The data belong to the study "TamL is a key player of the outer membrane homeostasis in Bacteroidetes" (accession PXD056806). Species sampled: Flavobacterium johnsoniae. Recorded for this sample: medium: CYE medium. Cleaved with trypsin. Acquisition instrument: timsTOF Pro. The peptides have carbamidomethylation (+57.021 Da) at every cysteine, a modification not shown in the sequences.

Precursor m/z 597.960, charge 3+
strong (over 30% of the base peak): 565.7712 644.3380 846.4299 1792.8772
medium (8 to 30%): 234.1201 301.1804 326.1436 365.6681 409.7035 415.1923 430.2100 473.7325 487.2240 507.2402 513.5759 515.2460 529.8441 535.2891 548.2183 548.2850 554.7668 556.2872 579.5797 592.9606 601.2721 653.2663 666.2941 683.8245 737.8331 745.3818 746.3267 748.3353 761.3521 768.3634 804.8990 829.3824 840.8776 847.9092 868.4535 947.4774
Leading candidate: PSVYHNFTTTPNNTAK
Confidence: 0.90
Mods: none
Matched intensity: 35%
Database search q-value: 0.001
Organism: Flavobacterium johnsoniae
Measured neutral mass: 1790.858 Da
Residues the ladder does not order: S2-F7, P11-K16
Ion assignments: 326.1436 (int. PNN); 515.2460 (b9-H2O(2+)); 565.7712 (b10-H2O(2+)); 644.3380 (y6); 745.3818 (y7); 846.4299 (y8); 847.9092 (y15(2+)); 947.4774 (y9)